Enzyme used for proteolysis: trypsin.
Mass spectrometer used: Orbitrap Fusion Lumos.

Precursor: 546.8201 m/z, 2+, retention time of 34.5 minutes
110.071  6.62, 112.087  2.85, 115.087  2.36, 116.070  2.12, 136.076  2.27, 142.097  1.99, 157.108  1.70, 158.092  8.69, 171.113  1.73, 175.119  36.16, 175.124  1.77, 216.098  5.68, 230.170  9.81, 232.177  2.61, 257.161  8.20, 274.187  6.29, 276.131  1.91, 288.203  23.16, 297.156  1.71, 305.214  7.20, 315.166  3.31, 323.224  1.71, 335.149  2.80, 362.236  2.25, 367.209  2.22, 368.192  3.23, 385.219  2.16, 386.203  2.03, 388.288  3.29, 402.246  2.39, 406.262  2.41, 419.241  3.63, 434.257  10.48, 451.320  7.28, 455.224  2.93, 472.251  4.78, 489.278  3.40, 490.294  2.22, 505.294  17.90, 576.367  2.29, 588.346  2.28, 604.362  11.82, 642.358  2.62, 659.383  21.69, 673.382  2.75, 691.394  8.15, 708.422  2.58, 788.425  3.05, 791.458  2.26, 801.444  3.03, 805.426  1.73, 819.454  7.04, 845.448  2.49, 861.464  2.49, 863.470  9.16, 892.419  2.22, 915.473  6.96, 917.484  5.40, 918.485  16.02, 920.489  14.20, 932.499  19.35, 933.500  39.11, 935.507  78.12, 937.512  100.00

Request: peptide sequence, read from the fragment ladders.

The precursor, m/z 546.8201 with charge state 2+, has neutral mass 1091.626 Da.

y-ion series, C-terminus onward, starting at 19.018 (water plus a proton):
y1 175.119: +156.101 = R
y2 274.187: +99.068 = V
y3 402.246: +128.059 = Q
y4 489.278: +87.032 = S
y5 588.346: +99.068 = V
y6 659.383: +71.037 = A
Interval from the last y ion to the full peptide (MH+): 433.25 = E with the terminal +304.21

b ions in order from the N-terminus, measured from a proton (1.007):
b1 434.257: +433.250 = E with the terminal +304.21
b2 505.294: +71.037 = A
b3 604.362: +99.068 = V
b4 691.394: +87.032 = S
b5 819.454: +128.060 = Q
Beyond the last b ion, up to the whole peptide (MH+, less water): 255.17 = a gap that may be R + V (this step gives no order)

Spectrum assigned to (+304.21)-EAVSQVR (calc. 1091.626 Da).

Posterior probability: 99%
Explained peaks: y(1) 175.119, y(6) 659.383, b(2) 505.294, b(3) 604.362, b(1) 434.257, y(1)-NH3 158.092, y(2)-NH3 257.161, b(4) 691.394, cleaved tag 305.214, b(5) 819.454, y(2) 274.187, y(4)-NH3 472.251, y(4) 489.278, internal VSQ 315.166, b(5)-H2O 801.444, Imm-R-NH3 112.087, b(4)-H2O 673.382, y(6)-NH3 642.358, a(1) 406.262, y(3) 402.246, a(3) 576.367, y(5) 588.346, a(5) 791.458, y(3)-NH3 385.219, internal AVSQ 386.203, internal VSQ-H2O 297.156, y(1)-H2O 157.108